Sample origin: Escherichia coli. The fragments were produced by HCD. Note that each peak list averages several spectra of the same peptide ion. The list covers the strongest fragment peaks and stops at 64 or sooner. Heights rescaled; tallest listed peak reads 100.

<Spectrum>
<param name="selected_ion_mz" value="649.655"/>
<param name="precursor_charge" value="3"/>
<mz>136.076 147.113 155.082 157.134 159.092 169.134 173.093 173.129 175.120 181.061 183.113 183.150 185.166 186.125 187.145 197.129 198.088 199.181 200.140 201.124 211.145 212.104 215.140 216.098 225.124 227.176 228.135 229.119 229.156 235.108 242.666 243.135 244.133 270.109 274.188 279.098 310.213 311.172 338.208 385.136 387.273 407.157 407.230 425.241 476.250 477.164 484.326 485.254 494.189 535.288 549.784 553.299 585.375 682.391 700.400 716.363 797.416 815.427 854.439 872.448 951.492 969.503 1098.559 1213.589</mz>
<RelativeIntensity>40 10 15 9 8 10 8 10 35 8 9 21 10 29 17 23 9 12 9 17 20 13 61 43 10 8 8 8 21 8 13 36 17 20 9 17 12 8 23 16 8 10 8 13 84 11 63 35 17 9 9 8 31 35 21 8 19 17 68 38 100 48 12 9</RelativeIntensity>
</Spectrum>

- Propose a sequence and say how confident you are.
  #1 E(-18.01)LLSQYDFPGDDTPIVR (99%)

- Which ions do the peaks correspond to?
  136.08 → Imm-Y
155.08 → internal-PG
173.13 → internal-LS-CO
175.12 → y1
183.11 → internal-LS-H2O
183.15 → internal-PI-CO
197.13 → a2
198.09 → internal-SQ-H2O
199.18 → internal-LL-CO
201.12 → internal-LS
211.15 → internal-PI
216.10 → internal-SQ
225.12 → b2
227.18 → internal-LL
242.67 → y4^2+
270.11 → internal-PGD
274.19 → y2
279.10 → internal-YD
310.21 → a3
338.21 → b3
385.14 → internal-PGDD
387.27 → y3
407.16 → internal-QYD
407.23 → b4-H2O
425.24 → b4
476.25 → y9-H2O^2+
484.33 → y4
485.25 → y9^2+
494.19 → internal-SQYD
535.29 → b5-H2O
549.78 → y10-H2O^2+
553.30 → b5
585.38 → y5
682.39 → y6-H2O
700.40 → y6
716.36 → b6
797.42 → y7-H2O
815.43 → y7
854.44 → y8-H2O
872.45 → y8
951.49 → y9-H2O
969.50 → y9
1098.56 → y10-H2O
1213.59 → y11-H2O

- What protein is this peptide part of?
  Elongation factor Tu 2 (tufB, P0CE48), residues 156 to 172; it is shared, with other genes numbering 1.

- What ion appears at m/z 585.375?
  m/z 585.375 represents y5, namely the last 5 residues (TPIVR), charge 1+.